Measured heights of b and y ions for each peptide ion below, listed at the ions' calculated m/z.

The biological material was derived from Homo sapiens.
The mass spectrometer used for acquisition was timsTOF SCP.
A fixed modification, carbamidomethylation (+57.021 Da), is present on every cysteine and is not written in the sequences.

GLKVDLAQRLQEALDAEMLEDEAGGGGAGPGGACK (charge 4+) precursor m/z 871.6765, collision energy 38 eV
(307.1435 81) y2
(378.1806 65) y3
(398.2762 55) b4
(416.1925 78) y10^2
(435.2020 9) y4
(444.7032 8) y11^2
(473.2140 100) y12^2
(492.2235 55) y5
(508.7325 73) y13^2
(589.2762 42) y6
(611.8669 17) b11^2
(626.3872 9) b6
(630.7673 26) y15^2
(646.2977 65) y7
(676.3882 58) b12^2
(697.4243 85) b7
(711.9068 42) b13^2
(717.3348 48) y8
(768.4489 52) b14^2
(774.3563 44) y9
(825.4829 42) b8
(825.9623 65) b15^2
(831.3777 57) y10
(861.4809 64) b16^2
(888.3992 54) y11
(926.0021 75) b17^2
(945.4207 65) y12
(981.5840 35) b9
(991.5224 53) b18^2
(1016.4578 42) y13
(1048.0645 52) b19^2
(1094.6681 8) b10
(1112.5857 43) b20^2
(1145.5004 46) y14
(1270.1390 40) b23^2

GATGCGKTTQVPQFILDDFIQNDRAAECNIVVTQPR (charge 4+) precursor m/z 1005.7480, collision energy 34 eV
(272.1717 42) y2
(400.2303 33) y3
(406.7531 63) y7^2
(447.1656 40) b5
(481.7216 46) b10^2
(501.2780 31) y4
(504.1871 59) b6
(531.2559 59) b11^2
(543.7899 35) y9^2
(579.7822 42) b12^2
(600.3464 19) y5
(608.3112 68) y10^2
(643.8115 47) b13^2
(643.8297 63) y11^2
(699.4148 48) y6
(717.3457 44) b14^2
(757.3988 100) y13^2
(773.8878 87) b15^2
(812.4988 44) y7
(830.4298 71) b16^2
(834.3774 20) b9
(926.5418 37) y8
(935.9631 15) y16^2
(945.4567 48) b18^2
(962.4360 42) b10
(1018.9910 40) b19^2
(1061.5044 52) b11
(1066.0393 53) y18^2
(1086.5724 28) y9
(1123.5527 38) y19^2
(1181.0663 53) y20^2
(1357.6892 31) y12

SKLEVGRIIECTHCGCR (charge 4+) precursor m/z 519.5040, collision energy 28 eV
(216.1343 41) b2
(329.2183 22) b3
(335.1496 25) y2
(345.1339 38) y5^2
(392.1711 42) y3
(395.6578 41) y6^2
(475.6731 39) y7^2
(552.2017 100) y4
(563.3350 46) b10^2
(596.7365 24) y9^2
(689.2606 65) y5
(759.8398 21) y12^2
(770.4519 11) b7
(809.3740 20) y13^2
(873.8953 32) y14^2
(950.3389 31) y7
(1079.3816 15) y8

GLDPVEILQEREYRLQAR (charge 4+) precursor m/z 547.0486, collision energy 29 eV
(383.1925 31) b4
(403.7352 100) y6^2
(487.2987 31) y4
(546.3071 65) y8^2
(610.8284 53) y9^2
(690.3619 48) b12^2
(724.3876 33) b7
(731.3997 16) y11^2
(787.9417 42) y12^2

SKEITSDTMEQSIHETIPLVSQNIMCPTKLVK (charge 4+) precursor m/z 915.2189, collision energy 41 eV
(487.3603 96) y4
(559.3086 33) b5
(602.3331 73) y10^2
(646.3406 31) b6
(685.4607 100) y6
(709.8784 59) y12^2
(845.4913 69) y7
(909.4147 59) b16^2
(976.5318 40) y8

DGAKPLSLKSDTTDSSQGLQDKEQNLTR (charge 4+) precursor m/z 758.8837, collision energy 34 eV
(455.7715 61) b9^2
(469.2405 21) b5
(631.3522 22) y5
(651.3441 28) y11^2
(669.3566 48) b7
(715.3621 70) b14^2
(758.8781 78) b15^2
(758.8893 100) y13^2
(760.3948 27) y6
(782.4407 10) b8
(888.4897 17) y7
(910.5356 40) b9
(1018.4800 43) y18^2
(1061.9960 48) y19^2

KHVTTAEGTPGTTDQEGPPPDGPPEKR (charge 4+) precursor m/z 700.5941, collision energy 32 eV
(266.1612 54) b2
(384.2060 94) b7^2
(448.2352 38) y8^2
(463.2405 56) b9^2
(496.7616 48) y9^2
(511.7669 43) b10^2
(529.3093 83) y4
(545.2880 40) y10^2
(567.3250 65) b5
(573.7988 74) y11^2
(626.3621 66) y5
(638.3621 50) b6
(683.3835 26) y6
(702.3493 100) y13^2
(767.4046 35) b7
(798.4105 29) y7
(810.3867 32) y15^2
(824.4261 18) b8
(895.4632 48) y8
(925.4738 38) b9
(937.9476 58) y18^2
(1089.5687 24) y10

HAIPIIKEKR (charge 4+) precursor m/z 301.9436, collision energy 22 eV
(209.1033 61) b2
(303.2139 60) y2
(322.1874 100) b3
(323.2078 47) b6^2
(419.2401 46) b4
(432.2565 18) y3
(560.3515 28) y4
(673.4355 46) y5

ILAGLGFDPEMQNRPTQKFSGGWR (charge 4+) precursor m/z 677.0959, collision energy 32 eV
(227.1754 90) b2
(298.2125 100) b3
(355.2340 60) b4
(361.1983 84) y2
(419.2219 100) y7^2
(468.3181 43) b5
(475.2412 57) y4
(483.2512 61) y8^2
(525.3395 49) b6
(562.2732 57) y5
(660.3520 36) y11^2
(709.3416 33) y6
(781.4028 60) y13^2
(837.4366 67) y7
(846.9230 75) y14^2
(911.4443 66) y15^2
(959.9707 91) y16^2
(1017.4841 77) y17^2
(1119.5291 66) y19^2

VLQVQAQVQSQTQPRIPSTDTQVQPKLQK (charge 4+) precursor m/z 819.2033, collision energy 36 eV
(275.1714 48) y2
(341.2183 88) b3
(388.2554 39) y3
(440.2867 66) b4
(516.3504 100) y4
(568.3453 42) b5
(613.4032 41) y5
(639.3824 27) b6
(767.4410 27) b7
(840.5302 44) y7
(866.5095 24) b8
(918.5205 7) y16^2

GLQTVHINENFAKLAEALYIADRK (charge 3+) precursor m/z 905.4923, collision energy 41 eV
(299.1714 91) b3
(303.2139 79) y2
(383.2163 57) y6^2
(400.2191 49) b4
(418.2408 85) y3
(475.2769 78) y8^2
(489.2780 10) y4
(499.2875 25) b5
(602.3621 25) y5
(627.3173 64) b11^2
(636.3464 55) b6
(662.8359 11) b12^2
(695.9062 65) y12^2
(731.4248 24) y13^2
(749.4305 43) b7
(765.4254 37) y6
(783.4254 57) b14^2
(818.9439 91) b15^2
(863.4734 100) b8
(878.5094 33) y7
(949.5466 45) y8
(983.5233 43) y17^2
(1078.5891 48) y9
(1149.6262 25) y10
(1253.6273 26) b11